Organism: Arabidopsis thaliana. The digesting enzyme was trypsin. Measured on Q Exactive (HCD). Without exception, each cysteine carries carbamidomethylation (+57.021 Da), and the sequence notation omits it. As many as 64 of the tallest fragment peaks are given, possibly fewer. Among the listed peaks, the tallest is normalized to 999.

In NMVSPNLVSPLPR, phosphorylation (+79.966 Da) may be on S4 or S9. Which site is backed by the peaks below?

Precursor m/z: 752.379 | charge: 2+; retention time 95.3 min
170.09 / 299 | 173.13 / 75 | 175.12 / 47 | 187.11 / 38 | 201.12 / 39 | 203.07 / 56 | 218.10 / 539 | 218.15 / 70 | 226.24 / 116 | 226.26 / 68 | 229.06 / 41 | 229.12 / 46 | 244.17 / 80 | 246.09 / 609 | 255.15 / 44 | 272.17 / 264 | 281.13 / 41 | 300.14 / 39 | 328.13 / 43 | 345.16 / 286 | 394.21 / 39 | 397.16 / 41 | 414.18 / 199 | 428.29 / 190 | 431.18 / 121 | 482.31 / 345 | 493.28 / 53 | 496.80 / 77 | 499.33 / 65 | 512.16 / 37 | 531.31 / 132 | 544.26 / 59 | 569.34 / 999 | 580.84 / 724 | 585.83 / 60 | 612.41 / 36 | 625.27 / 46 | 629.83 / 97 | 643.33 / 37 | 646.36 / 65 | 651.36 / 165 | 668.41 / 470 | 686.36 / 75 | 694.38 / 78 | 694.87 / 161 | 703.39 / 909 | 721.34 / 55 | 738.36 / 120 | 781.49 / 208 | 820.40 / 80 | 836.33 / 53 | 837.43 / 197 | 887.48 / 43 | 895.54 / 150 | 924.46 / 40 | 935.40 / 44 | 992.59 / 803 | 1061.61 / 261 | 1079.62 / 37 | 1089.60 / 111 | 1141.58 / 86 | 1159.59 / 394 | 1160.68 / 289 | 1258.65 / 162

It is on S4, making the peptide NMVS(ph)PNLVSPLPR. Judged by y(5) at 569.34, y(6) at 668.41 and y(9) at 992.59, the fit is to S4 and not to S9.

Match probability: 90%
Peak assignments: 175.12 y(1), 187.11 int. VS, 218.10 a(2), 229.06 b(2)-NH3, 246.09 b(2), 255.15 y(2)-NH3, 272.17 y(2), 328.13 b(3)-NH3, 345.16 b(3), 414.18 b(4)-H3PO4, 482.31 y(4), 496.80 y(9)++, 512.16 b(4), 531.31 y(10)-H3PO4++, 569.34 y(5), 580.84 y(11)-H3PO4++, 625.27 b(6)-H3PO4, 629.83 y(11)++, 646.36 y(12)-H3PO4++, 668.41 y(6), 703.39 parent-H3PO4++, 738.36 b(7)-H3PO4, 781.49 y(7), 836.33 b(7), 837.43 b(8)-H3PO4, 895.54 y(8), 924.46 b(9)-H3PO4, 935.40 b(8), 992.59 y(9), 1061.61 y(10)-H3PO4, 1141.58 y(10)-H2O, 1159.59 y(10), 1160.68 y(11)-H3PO4, 1258.65 y(11)